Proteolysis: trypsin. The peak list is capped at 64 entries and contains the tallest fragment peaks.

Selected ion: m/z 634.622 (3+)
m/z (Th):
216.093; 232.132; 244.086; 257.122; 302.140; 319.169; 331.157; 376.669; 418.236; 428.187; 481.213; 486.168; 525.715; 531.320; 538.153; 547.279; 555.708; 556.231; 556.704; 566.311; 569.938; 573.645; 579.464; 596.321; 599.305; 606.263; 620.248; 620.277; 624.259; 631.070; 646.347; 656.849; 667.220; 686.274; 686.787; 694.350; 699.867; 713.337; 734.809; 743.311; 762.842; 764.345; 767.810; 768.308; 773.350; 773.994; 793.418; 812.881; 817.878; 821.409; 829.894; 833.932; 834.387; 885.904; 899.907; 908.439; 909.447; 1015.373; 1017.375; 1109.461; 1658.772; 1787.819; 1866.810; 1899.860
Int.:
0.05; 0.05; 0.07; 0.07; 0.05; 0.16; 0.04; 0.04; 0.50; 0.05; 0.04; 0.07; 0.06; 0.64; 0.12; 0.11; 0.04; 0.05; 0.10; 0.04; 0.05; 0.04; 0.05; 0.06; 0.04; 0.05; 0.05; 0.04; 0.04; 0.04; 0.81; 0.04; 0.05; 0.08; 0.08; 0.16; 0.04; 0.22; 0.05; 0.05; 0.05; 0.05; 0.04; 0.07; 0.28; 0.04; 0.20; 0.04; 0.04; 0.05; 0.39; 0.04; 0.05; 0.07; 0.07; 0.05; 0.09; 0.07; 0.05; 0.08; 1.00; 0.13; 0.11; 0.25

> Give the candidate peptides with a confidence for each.
NEISKFDC(+57.02)DFDLVSGR (near certain)

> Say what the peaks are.
ion	m/z
y14	1658.772
y6	646.347
y5	531.320
y4	418.236
y14^2	829.894
y13^2	773.350
y7	793.418
y3	319.169
y15	1787.819
int. FDC(+57.02)D	538.153
b9	1109.461
b11^2	686.274
y15-NH3^2	885.904
y13-H2O^2	764.345
b7	834.387
y8	908.439
b10-NH3^2	620.248
a2	216.093
y3-NH3	302.140

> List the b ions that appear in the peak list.
b7, b9 and b11.

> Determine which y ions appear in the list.
y3, y4, y5, y6, y7, y8, y13, y14 and y15.